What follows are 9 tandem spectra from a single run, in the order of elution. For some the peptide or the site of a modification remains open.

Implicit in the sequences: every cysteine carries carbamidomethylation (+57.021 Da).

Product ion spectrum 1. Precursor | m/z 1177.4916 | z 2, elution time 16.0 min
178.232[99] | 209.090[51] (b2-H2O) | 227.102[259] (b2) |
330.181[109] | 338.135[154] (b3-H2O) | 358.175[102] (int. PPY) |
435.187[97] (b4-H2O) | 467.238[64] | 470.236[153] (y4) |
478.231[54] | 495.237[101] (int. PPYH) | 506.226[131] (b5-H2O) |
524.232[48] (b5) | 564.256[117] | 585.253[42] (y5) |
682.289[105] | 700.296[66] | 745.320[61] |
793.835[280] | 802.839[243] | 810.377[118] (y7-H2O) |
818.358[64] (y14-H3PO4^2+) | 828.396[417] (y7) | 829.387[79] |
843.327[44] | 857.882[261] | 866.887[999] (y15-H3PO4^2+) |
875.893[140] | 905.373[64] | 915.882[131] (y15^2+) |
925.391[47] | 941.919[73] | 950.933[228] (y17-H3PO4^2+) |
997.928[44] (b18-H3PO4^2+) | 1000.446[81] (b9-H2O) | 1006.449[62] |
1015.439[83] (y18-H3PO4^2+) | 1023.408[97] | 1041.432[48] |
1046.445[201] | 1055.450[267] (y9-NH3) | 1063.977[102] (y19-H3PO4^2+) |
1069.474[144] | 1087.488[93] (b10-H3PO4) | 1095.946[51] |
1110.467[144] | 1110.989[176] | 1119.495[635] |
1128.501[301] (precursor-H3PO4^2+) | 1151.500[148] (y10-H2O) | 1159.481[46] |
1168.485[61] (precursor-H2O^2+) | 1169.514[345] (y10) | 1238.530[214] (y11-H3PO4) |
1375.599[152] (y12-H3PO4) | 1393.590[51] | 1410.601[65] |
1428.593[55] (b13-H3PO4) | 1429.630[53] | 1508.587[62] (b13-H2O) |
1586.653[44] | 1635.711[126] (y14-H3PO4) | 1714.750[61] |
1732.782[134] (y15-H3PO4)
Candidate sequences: {"EPEPAPPYHS[Phospho]PEDSRDHADK": "almost certain"}
Calculated mass: 2352.9648 Da
Explained intensity: 59%

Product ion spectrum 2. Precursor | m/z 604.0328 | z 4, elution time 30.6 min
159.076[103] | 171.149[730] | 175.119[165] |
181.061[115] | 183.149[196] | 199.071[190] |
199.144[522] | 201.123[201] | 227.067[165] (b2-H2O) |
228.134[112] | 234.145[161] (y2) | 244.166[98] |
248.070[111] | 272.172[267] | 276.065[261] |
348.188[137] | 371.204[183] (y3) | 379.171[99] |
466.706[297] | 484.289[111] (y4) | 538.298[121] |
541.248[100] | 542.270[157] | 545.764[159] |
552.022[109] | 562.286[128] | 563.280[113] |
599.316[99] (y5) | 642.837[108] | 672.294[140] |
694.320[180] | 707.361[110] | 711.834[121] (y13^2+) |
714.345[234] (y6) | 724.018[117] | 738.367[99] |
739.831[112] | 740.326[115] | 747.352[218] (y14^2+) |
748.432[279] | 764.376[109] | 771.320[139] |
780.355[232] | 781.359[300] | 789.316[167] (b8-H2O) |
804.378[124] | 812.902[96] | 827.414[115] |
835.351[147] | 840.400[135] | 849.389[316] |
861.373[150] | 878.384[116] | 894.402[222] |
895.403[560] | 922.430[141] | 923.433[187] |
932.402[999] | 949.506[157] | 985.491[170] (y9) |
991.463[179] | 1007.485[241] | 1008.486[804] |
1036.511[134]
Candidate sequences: {"EDPGHSPSLAGNHESALDDLHSK": "highly likely"}
Calculated mass: 2412.0942 Da
Explained intensity: 13%
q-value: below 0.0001
Likely interfering peptide: VVLNSMDVNSK/2 at m/z 603.31, with b2 199.144, y3 348.188, y5 562.286, y7 780.355, y8 894.402, y9 1007.485

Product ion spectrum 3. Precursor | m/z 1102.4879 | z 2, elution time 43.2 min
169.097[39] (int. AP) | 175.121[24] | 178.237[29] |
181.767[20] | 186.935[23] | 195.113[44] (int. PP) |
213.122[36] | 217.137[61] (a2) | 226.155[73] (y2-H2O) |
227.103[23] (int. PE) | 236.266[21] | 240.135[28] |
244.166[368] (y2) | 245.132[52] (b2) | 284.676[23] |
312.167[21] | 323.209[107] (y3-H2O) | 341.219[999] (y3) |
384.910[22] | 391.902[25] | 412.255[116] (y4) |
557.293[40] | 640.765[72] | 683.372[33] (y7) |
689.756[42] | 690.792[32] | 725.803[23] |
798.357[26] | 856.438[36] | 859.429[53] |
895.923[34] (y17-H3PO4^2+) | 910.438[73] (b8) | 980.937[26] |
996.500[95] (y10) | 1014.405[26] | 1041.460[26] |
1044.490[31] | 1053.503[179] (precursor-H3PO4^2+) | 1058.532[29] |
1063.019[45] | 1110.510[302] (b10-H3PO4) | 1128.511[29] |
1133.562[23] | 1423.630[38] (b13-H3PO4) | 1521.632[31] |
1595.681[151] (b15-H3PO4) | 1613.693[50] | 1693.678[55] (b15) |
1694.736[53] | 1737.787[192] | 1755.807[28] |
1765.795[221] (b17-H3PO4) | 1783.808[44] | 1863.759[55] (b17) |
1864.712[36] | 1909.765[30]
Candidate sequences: {"IMAPPERDMS[Phospho]PSEGDVAPPK": "highly likely"}
Calculated mass: 2202.9691 Da
Explained intensity: 71%

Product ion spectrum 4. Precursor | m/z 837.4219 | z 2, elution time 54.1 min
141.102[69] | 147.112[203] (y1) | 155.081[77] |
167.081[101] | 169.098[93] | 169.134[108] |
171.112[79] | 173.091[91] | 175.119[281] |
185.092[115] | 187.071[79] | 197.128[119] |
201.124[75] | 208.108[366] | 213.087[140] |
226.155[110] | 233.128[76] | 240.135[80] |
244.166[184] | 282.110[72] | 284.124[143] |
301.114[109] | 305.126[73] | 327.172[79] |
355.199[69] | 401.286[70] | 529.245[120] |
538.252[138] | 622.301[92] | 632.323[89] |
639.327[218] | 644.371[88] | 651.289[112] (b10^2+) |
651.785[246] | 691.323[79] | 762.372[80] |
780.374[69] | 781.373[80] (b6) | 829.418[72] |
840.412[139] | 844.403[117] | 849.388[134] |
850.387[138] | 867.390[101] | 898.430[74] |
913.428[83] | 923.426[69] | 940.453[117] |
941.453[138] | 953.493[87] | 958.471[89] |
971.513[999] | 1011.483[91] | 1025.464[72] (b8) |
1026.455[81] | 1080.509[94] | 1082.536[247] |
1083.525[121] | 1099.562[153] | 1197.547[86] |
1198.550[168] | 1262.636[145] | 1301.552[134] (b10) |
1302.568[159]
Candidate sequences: {"DMQLHREDFEIIK": "about even", "PDAGAERQSTGRTATR": "less likely"}

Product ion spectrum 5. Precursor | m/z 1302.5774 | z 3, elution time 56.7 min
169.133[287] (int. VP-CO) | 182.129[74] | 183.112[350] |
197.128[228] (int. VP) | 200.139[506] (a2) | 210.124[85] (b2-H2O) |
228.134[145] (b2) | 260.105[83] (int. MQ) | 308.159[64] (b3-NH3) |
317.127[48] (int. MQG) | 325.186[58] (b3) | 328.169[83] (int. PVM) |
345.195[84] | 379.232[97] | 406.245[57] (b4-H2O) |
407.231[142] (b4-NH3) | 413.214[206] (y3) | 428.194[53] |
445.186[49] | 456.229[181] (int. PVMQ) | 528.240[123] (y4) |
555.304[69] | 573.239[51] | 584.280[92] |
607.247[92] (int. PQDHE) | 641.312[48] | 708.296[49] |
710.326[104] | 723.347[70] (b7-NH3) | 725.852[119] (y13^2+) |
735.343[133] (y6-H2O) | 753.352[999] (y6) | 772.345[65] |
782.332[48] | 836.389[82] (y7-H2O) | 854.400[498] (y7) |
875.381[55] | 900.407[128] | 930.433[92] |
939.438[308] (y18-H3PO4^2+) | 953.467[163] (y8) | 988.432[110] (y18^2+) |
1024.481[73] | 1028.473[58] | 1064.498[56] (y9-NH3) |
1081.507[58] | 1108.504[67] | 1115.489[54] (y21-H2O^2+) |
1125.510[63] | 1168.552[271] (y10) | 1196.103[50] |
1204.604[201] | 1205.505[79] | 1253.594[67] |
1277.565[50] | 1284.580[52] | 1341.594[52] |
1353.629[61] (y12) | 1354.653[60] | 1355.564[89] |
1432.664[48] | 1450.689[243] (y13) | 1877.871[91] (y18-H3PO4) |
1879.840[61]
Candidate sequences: {"QVPVMQGAGMQGASMQGGSQPGGFS[Phospho]PGQSQVTPQDHEK": "highly likely"}
Calculated mass: 3904.6968 Da
Explained intensity: 68%
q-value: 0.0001

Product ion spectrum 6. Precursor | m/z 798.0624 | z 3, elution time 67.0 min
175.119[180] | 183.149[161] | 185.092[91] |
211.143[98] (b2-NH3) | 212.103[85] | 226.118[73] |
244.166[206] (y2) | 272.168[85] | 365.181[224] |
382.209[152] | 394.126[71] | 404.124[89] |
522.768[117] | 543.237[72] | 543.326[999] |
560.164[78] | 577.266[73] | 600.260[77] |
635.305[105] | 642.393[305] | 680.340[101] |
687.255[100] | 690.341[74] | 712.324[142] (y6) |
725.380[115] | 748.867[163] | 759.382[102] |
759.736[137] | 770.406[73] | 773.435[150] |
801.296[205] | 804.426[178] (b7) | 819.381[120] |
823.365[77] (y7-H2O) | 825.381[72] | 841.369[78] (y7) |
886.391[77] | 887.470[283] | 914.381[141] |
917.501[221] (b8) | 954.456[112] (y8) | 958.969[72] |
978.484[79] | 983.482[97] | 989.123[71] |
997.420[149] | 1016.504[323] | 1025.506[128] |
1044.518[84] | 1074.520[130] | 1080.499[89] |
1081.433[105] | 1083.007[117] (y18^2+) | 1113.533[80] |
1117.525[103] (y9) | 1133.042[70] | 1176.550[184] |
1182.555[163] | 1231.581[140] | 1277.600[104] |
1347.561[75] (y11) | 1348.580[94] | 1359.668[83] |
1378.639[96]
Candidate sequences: {"KVAEQTFIKDDYLETLSS[Phospho]PK": "about even", "KVAEQTFIKDDYLETLS[Phospho]SPK": "less likely", "KVAEQTFIKDDYLET[Phospho]LSSPK": "less likely"}

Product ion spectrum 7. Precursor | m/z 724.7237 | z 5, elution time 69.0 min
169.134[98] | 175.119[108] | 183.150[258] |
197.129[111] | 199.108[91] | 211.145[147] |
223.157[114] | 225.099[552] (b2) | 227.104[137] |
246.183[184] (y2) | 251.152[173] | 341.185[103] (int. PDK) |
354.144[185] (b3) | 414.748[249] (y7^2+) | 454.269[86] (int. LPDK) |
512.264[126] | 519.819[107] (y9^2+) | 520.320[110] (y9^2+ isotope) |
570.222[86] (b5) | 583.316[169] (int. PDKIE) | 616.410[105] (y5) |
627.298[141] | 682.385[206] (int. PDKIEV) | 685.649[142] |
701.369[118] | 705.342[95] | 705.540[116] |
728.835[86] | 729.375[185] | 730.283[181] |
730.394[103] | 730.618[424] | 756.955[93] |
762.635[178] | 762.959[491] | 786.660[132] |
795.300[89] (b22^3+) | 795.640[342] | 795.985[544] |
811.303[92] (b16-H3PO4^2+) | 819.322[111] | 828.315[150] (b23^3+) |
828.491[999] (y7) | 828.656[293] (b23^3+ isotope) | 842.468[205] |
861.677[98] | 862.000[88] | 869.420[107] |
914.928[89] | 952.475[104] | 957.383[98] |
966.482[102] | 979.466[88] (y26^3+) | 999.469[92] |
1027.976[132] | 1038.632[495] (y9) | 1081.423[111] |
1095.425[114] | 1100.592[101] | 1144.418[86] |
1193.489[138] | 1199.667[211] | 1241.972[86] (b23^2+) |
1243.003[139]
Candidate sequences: {"SHETDGGS[Phospho]AHGDEEDDGPHFEPVVPLPDKIEVK": "more likely than not", "SHET[Phospho]DGGSAHGDEEDDGPHFEPVVPLPDKIEVK": "less likely"}

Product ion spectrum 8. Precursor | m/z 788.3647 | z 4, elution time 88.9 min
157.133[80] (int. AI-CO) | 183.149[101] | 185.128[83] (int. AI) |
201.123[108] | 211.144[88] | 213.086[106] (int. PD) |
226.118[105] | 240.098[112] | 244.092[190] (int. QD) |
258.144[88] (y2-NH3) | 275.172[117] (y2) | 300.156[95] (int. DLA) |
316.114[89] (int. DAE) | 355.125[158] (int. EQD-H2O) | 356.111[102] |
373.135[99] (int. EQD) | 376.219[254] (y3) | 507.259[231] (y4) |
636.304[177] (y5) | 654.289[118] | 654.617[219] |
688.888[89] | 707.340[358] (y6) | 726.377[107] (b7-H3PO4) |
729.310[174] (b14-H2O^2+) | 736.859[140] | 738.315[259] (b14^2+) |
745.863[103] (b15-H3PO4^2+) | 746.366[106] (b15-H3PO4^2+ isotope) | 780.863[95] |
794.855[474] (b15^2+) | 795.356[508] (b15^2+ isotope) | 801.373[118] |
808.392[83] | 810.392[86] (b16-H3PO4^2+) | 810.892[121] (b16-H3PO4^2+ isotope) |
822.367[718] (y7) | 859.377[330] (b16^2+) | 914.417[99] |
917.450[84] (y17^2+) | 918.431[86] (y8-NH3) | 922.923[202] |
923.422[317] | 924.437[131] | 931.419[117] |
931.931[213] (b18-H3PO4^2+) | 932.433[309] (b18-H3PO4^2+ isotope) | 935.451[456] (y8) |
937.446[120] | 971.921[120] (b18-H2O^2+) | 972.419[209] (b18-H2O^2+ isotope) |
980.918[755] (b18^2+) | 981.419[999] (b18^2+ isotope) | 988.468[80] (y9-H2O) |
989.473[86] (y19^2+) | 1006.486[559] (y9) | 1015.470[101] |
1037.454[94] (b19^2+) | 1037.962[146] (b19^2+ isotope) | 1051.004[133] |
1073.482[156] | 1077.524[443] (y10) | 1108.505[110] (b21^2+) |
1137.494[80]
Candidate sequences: {"KKSEPSS[Phospho]PDHGSSAIEQDLAALDAEMTQK": "about even", "KKS[Phospho]EPSSPDHGSSAIEQDLAALDAEMTQK": "less likely", "KKSEPS[Phospho]SPDHGSSAIEQDLAALDAEMTQK": "less likely", "KKSEPSSPDHGS[Phospho]SAIEQDLAALDAEMTQK": "less likely"}

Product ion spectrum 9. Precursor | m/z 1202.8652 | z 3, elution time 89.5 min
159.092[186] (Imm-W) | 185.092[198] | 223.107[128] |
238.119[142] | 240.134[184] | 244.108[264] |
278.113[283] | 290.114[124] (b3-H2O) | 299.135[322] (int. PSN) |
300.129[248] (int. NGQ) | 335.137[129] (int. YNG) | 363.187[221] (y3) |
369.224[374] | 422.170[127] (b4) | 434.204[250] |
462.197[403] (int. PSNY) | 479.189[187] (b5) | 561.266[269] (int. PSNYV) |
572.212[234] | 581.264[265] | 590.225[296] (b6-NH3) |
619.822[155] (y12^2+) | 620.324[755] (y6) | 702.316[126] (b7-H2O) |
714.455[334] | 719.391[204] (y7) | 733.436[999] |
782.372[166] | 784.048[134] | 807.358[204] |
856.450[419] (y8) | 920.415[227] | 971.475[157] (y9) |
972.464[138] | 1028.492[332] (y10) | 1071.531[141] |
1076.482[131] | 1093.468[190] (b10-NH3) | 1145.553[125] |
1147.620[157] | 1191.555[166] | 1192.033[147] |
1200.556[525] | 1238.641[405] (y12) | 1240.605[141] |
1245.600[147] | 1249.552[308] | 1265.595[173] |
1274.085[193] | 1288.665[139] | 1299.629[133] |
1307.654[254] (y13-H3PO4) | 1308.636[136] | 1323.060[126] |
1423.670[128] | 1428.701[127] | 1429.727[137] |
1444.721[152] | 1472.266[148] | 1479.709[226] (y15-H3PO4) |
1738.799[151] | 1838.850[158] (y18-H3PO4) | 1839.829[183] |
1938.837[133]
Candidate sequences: {"GSYNGQIGWFPSNYVTEEGDS[Phospho]PLGDHVGSLSEK": "highly likely"}
Calculated mass: 3605.5624 Da
Explained intensity: 41%

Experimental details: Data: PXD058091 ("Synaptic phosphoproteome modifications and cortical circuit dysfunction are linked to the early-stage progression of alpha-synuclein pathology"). Sample source (organism): Mus musculus. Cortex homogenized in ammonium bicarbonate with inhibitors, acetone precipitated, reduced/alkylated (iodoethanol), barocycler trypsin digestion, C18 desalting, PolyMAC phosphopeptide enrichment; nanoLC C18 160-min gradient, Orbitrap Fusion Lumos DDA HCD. Sample details: strain: C57; material: sensorimotor cortex homogenate; treatment: alpha-synuclein preformed fibrils; time: 3 months post-injection; extract: phosphopeptide enrichment (PolyMAC). The protease here was trypsin. The spectra come from Orbitrap Fusion Lumos, and fragmentation was by HCD.